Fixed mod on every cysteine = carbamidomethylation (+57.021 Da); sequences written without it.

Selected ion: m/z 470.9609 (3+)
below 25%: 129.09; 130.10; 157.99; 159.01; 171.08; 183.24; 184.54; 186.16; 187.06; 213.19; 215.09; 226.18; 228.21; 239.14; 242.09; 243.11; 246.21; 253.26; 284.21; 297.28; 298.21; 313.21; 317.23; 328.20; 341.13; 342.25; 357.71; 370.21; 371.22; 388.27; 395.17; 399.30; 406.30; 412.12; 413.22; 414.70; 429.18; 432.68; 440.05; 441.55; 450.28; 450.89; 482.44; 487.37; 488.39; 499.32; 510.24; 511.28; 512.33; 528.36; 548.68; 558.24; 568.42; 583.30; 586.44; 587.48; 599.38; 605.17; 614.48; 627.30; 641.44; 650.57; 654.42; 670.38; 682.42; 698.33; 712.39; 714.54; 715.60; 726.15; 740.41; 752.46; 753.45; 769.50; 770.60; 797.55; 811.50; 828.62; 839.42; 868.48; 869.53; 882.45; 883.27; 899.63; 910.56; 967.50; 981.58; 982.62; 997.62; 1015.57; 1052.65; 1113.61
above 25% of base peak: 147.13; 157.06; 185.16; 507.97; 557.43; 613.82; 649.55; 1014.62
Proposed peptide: LALVDANKVVAAVK
ID confidence: high
Chemical formula: C64H115N17O18
Monoisotopic mass: 1409.8606 Da
Precursor error: +0.2 ppm
Explained intensity: 64%
Bonds covered: 13 of 13
Precursor neutral mass: 1409.861 Da
Ion assignments: b2 185.16, a2 157.06, y10^2 507.97, y11^2 557.43, y12^2 613.82, y13^2 649.55, y1 147.13, y10 1014.62, y6 586.44, y1-H2O 129.09, y5 487.37, y2 246.21, y4 388.27, y9^2 450.28, y8 828.62, y9 899.63, y7 714.54, y10 13C 1015.57, y3 317.23, b3 298.21, y6 13C 587.48, y11 1113.61, y6-H2O 568.42, y2-H2O 228.21, y5 13C 488.39, y7 13C 715.60

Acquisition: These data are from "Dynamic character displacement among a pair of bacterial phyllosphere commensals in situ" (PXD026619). The study covers Rhizobium sp. Leaf68 and Sphingomonas sp. Leaf257. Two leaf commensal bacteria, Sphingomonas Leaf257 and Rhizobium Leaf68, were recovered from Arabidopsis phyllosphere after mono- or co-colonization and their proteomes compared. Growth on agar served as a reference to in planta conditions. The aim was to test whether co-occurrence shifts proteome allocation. Enzyme: trypsin. The fragmentation method was HCD, and the measurements were made on Orbitrap Fusion. Expect fragment mass errors of up to 0.5 m/z.